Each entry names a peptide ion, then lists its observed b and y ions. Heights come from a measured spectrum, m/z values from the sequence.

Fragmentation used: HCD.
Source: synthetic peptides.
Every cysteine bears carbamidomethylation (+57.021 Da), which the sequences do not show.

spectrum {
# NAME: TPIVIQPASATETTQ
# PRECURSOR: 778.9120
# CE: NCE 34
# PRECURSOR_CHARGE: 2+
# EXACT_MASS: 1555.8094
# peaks
147.076,999 <y1>
199.108,144 <b2>
248.124,635 <y2>
312.192,532 <b3>
349.172,67 <y3>
411.260,701 <b4>
524.344,343 <b5>
652.403,445 <b6>
749.456,18 <b7>
820.493,85 <b8>
905.421,46 <y9>
907.525,38 <b9>
978.562,57 <b10>
1079.609,19 <b11>
1410.747,31 <b14>
}

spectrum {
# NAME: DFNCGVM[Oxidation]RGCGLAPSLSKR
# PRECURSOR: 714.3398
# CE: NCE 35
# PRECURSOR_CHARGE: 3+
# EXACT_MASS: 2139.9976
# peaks
175.119,922 <y1>
263.103,254 <b2>
303.214,46 <y2>
344.211,390 <y6(2+)>
377.146,124 <b3>
379.730,49 <y7(2+)>
390.246,55 <y3>
503.330,89 <y4>
537.176,42 <b4>
590.362,210 <y5>
635.742,25 <b11(2+)>
651.359,163 <y12(2+)>
687.415,999 <y6>
724.877,118 <y13(2+)>
758.452,329 <y7>
774.411,38 <y14(2+)>
802.922,275 <y15(2+)>
882.937,133 <y16(2+)>
928.557,85 <y9>
939.958,133 <y17(2+)>
}

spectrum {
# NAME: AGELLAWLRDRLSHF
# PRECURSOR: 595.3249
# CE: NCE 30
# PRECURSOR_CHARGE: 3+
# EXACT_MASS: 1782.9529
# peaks
129.066,196 <b2>
166.086,606 <y1>
258.108,338 <b3>
330.185,45 <y5(2+)>
371.193,136 <b4>
615.331,138 <y9(2+)>
650.849,578 <y10(2+)>
707.391,999 <y11(2+)>
741.415,64 <b13(2+)>
763.933,832 <y12(2+)>
809.944,177 <b14(2+)>
828.454,372 <y13(2+)>
856.965,909 <y14(2+)>
}

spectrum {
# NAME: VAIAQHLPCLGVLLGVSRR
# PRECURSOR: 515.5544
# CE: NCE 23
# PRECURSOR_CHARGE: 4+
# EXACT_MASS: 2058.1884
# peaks
171.113,147 <b2>
284.197,23 <b3>
310.679,7 <b6(2+)>
355.234,8 <b4>
367.221,18 <b7(2+)>
442.927,34 <y12(3+)>
478.804,26 <y9(2+)>
480.622,6 <y13(3+)>
495.763,12 <b9(2+)>
526.308,37 <y14(3+)>
535.346,11 <y10(2+)>
568.995,46 <y15(3+)>
592.674,335 <y16(3+)>
615.361,12 <y11(2+)>
620.352,18 <b6>
630.368,999 <y17(3+)>
654.047,407 <y18(3+)>
663.887,128 <y12(2+)>
720.429,28 <y13(2+)>
733.436,8 <b7>
788.959,36 <y14(2+)>
}

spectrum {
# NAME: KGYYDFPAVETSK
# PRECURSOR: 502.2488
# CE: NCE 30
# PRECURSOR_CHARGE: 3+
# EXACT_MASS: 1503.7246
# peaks
147.113,93 <y1>
186.124,14 <b2>
234.145,135 <y2>
282.155,27 <y5(2+)>
335.193,223 <y3>
349.187,75 <b3>
366.200,887 <y7(2+)>
439.735,14 <y8(2+)>
464.235,259 <y4>
512.250,154 <b4>
563.304,535 <y5>
627.277,999 <b5>
634.341,667 <y6>
731.393,822 <y7>
774.346,769 <b6>
878.462,16 <y8>
942.436,98 <b8>
}

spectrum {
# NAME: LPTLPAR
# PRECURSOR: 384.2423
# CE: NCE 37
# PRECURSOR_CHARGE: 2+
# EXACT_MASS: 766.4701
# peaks
175.119,615 <y1>
211.144,73 <b2>
228.650,10 <y4(2+)>
246.156,25 <y2>
312.192,34 <b3>
327.700,68 <y6(2+)>
343.209,646 <y3>
456.293,446 <y4>
557.341,999 <y5>
654.393,215 <y6>
}

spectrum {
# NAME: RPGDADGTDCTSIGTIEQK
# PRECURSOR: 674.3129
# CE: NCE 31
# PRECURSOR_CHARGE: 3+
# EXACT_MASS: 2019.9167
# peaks
147.113,105 <y1>
275.171,130 <y2>
335.151,17 <b7(2+)>
385.675,50 <b8(2+)>
394.729,22 <y7(2+)>
404.214,124 <y3>
426.210,103 <b4>
443.188,178 <b9(2+)>
497.247,27 <b5>
523.204,66 <b10(2+)>
573.728,55 <b11(2+)>
612.274,135 <b6>
617.244,56 <b12(2+)>
618.346,124 <y5>
626.298,31 <y11(2+)>
669.295,117 <b7>
675.367,999 <y6>
702.296,26 <b14(2+)>
770.343,125 <b8>
788.451,283 <y7>
875.483,336 <y8>
885.370,370 <b9>
976.531,150 <y9>
1045.400,69 <b10>
1136.562,61 <y10>
1146.448,50 <b11>
1233.480,92 <b12>
}

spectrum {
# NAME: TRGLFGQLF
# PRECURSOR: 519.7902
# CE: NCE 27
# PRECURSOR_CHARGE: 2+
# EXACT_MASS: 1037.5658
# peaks
166.086,318 <y1>
258.156,13 <b2>
279.170,217 <y2>
315.178,3 <b3>
316.679,15 <b6(2+)>
380.709,125 <b7(2+)>
407.229,5 <y3>
428.262,76 <b4>
437.251,74 <b8(2+)>
464.250,7 <y4>
575.330,145 <b5>
611.319,7 <y5>
632.352,73 <b6>
760.410,999 <b7>
873.494,341 <b8>
}